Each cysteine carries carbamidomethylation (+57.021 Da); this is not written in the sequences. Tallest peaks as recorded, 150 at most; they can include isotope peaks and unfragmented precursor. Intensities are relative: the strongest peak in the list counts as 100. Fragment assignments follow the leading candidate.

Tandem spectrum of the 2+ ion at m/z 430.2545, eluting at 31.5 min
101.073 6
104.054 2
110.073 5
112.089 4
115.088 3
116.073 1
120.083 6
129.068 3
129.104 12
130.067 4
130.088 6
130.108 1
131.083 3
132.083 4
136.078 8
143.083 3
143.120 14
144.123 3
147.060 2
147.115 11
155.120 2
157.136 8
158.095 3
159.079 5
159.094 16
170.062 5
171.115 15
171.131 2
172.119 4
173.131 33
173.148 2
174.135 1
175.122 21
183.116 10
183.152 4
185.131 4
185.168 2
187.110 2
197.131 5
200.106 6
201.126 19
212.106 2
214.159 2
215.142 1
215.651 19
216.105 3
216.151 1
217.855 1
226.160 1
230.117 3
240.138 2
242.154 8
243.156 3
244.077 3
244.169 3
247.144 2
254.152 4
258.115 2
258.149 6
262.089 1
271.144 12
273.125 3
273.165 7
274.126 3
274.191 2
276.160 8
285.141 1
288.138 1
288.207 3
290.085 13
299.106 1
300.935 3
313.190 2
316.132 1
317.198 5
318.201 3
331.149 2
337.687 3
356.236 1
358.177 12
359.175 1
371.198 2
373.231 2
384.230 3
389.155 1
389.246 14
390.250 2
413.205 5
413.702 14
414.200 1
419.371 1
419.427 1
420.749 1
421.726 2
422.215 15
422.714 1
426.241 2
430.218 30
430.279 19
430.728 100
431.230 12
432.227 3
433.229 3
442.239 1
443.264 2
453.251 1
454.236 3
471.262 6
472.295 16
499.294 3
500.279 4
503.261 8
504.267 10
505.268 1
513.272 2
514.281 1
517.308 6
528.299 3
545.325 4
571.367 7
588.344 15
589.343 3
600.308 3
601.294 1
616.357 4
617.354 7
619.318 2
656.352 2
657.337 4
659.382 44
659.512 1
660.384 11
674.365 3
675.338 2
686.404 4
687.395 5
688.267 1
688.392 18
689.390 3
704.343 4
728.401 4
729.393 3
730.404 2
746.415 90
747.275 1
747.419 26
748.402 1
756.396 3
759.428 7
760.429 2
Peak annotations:
y1+ 147.115
y2+ 276.160
y3+ 389.246
y4+ 517.308
y5+ 588.344
y6+ 659.382
y7+ 746.415
b2+ 201.126
b5+ 471.262
y1-H2O+ 129.104
y1-NH3+ 130.088
y2-H2O+ 258.149
y4-H2O+ 499.294
y4-NH3+ 500.279
y7-H2O+ 728.401
y7-NH3+ 729.393
b2-H2O+ 183.116
b3-H2O+ 254.152
b5-H2O+ 453.251
b5-NH3+ 454.236
a2+ 173.131
a3+ 244.169
int. SAA-H2O 212.106
int. SAA 230.117
int. AAQ 271.144
int. AQI 313.190
int. SAAQ 358.177
int. QIE 371.198
int. AAQI 384.230
int. AQIE 442.239
imm. Q 101.073
y1-H2O+ iso1 130.108
a2+ iso1 174.135
y3+ iso1 390.250
y5+ iso1 589.343
y6+ iso1 660.384
y7+ iso1 747.419
Hits:
* ISAAQIEK, 99%
Chemical formula: C37H66N10O13
Theoretical neutral mass: 858.4811 Da
Bonds covered: 7 of 7
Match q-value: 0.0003
Order taken from the database: none

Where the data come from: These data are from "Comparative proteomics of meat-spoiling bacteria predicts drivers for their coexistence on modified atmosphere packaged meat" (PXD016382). Sample details: material: bacterial cells; medium: meat simulation medium; time: exponential growth phase. Proteins were cut into peptides with trypsin. The peptide ions were fragmented by HCD; the mass spectrometer was Q Exactive HF-X.